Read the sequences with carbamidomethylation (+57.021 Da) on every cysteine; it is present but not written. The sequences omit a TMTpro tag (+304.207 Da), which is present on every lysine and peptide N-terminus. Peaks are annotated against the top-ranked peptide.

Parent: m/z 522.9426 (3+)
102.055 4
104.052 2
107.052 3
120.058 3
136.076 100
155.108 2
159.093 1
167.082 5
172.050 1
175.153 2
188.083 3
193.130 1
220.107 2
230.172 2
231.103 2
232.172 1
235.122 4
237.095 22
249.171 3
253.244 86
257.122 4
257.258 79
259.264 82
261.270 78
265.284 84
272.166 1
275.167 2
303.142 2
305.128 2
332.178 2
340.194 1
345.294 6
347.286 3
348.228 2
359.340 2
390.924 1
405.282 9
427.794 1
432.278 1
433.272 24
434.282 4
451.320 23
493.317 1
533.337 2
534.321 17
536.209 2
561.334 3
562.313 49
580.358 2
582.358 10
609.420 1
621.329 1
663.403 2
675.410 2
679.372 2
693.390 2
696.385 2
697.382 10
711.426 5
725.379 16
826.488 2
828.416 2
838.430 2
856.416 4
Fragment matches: {"451.320": "y1", "582.358": "y2", "433.272": "b1", "562.313": "b2", "725.379": "b3", "856.416": "b4", "693.390": "y3-H2O", "534.321": "a2", "697.382": "a3", "828.416": "a4", "102.055": "immonium E", "104.052": "immonium M", "136.076": "immonium Y"}
Rank 1: QEYMEMK
Est. probability: 99%
PTMs: only the fixed ones
Elemental formula: C56[13C]14H113N11[15N]4O20S2
Calculated mass: 1565.8079 Da
Mass error: -1.2 ppm
Backbone bonds with an ion: 6 of 6
Taxon: Cricetulus griseus
Residues the ladder does not order: none

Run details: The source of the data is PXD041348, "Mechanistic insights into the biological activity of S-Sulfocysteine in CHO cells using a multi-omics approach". The material is from Cricetulus griseus. The sample: run type: fraction series; strain: CHO-K1 GS; material: cells; extract: tryptic peptides, high pH reversed-phase fraction; fraction: fraction 2. Protease: trypsin. Instrument used: timsTOF Pro.